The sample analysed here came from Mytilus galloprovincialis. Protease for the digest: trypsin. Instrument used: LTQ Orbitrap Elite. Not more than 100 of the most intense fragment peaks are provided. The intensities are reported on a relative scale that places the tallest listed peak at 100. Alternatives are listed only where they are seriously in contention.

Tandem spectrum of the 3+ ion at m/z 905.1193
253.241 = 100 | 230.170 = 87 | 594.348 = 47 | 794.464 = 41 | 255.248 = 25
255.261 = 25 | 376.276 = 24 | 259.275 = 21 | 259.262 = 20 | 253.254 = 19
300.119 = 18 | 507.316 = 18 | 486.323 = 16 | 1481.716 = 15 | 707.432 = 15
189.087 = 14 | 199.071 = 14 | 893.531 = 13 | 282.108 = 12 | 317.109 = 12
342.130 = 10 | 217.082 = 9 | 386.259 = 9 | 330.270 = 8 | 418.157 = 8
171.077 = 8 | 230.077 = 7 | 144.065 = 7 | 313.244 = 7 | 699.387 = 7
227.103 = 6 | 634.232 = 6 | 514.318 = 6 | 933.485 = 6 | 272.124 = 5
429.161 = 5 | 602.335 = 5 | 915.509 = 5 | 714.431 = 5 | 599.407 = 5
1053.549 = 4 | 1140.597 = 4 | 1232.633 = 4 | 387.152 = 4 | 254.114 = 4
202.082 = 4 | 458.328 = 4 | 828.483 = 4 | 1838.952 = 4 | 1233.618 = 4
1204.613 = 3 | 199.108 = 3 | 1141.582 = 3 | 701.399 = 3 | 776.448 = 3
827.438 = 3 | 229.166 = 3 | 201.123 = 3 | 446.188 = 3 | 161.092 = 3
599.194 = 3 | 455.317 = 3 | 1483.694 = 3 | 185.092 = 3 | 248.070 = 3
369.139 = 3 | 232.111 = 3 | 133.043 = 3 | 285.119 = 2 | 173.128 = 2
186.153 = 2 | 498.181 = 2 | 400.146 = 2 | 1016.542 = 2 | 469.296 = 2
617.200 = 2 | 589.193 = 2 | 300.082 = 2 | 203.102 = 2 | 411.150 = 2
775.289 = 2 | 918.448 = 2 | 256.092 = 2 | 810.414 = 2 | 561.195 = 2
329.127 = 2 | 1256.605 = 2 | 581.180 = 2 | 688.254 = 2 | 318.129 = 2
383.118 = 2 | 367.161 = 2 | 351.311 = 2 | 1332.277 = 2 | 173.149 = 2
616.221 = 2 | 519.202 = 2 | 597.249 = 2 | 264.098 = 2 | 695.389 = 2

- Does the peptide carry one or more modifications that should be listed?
  Yes. Modification list: a TMT 6/10/11-plex tag on K9, carbamidomethylation on C14 and a TMT 6/10/11-plex tag on K20.

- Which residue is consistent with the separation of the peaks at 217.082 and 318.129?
  The gap comes to 101.047. The residue that fits is threonine (T), residue mass 101.048.

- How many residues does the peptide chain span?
  Its length is 20 residues.

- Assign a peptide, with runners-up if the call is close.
  DTTSNDIQK(tmt)PEDSC(cam)VSLSMK(tmt)
Probability: 99%

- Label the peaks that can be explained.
  imm C(cam) 133.043, a2 189.087, b2-H2O 199.071, b2 217.082, intact tag 230.170, b3-H2O 300.119, int SND 317.109, b3 318.129, int PED 342.130, y1 376.276, b4-H2O 387.152, int TSND 418.157, int PEDS 429.161, y2 507.316, b5 519.202, int PEDSC(cam) 589.193, y3 594.348, int IQK(tmt) 599.407, b6-H2O 616.221, b6-NH3 617.200, b6 634.232, int K(tmt)PED 699.387, y4 707.432, int DIQK(tmt) 714.431, y5-H2O 776.448, y5 794.464, y6 893.531, y8 1140.597, b9 1232.633, y11 1481.716

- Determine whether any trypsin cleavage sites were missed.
  No missed sites.

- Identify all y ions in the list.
  y1, y2, y3, y4, y5, y6, y8 and y11.